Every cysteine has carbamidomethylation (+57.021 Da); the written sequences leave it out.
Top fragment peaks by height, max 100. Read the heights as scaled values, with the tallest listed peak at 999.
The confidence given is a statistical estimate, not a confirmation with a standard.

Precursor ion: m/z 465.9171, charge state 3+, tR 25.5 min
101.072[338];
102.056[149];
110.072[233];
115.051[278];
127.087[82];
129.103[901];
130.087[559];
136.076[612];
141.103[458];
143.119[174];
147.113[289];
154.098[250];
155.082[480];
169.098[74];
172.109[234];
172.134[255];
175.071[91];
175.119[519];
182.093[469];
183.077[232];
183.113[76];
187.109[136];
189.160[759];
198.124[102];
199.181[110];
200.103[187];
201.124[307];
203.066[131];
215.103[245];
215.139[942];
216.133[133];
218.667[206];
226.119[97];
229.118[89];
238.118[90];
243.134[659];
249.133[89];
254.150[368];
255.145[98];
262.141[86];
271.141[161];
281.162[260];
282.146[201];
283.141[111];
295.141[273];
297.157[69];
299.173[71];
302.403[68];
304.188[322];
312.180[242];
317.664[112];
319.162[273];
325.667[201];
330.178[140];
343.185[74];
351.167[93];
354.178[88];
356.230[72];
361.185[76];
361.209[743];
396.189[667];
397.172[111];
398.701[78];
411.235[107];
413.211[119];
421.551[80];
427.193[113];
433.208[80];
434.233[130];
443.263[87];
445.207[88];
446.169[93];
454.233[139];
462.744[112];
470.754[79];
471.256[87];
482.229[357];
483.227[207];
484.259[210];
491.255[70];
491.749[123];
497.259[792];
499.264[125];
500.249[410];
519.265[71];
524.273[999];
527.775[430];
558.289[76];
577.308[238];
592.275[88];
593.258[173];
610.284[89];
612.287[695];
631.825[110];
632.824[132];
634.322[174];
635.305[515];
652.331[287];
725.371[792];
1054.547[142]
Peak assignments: y1 (175.119); y2 (312.180); y4 (497.259); y4^2 (249.133); y5 (612.287); y6 (725.371); y7^2 (484.259); y8 (1054.547); y8^2 (527.775); y9^2 (577.308); b2 (243.134); y8-17^2 (519.265); y10-18^2 (632.824); a2 (215.139); internal-SK[GG]L (443.263); internal-K[GG]LD (471.256); internal-EVSK[GG] (558.289); Imm-Q (101.072); Imm-E (102.056); Imm-H (110.072)
Assignment: IEVSK[GG]LDGQHR
Probability: 99%
Modified residues: a diglycine remnant of ubiquitin on K5; Molecular formula: C58H98N20O20; Theoretical neutral mass: 1394.7266 Da; Precursor mass error: +2.0 ppm; Share of listed intensity explained: 28%; Protein match: Low-density lipoprotein receptor-related protein 6 (LRP6, O75581); Location: 729-739; Taxon: Homo sapiens; Observed mass: 1394.729 Da

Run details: Material from Homo sapiens was analysed. Experimental condition: strain: U2OS; material: cells; treatment: MG132 (proteasome inhibitor); dose: 10 µM; time: 4 h; medium: DMEM with 10% fetal bovine serum; extract: diGly (K-ε-GG) antibody enrichment; fraction: pool P2. Protease: trypsin. Spectra were recorded on Q Exactive using HCD fragmentation.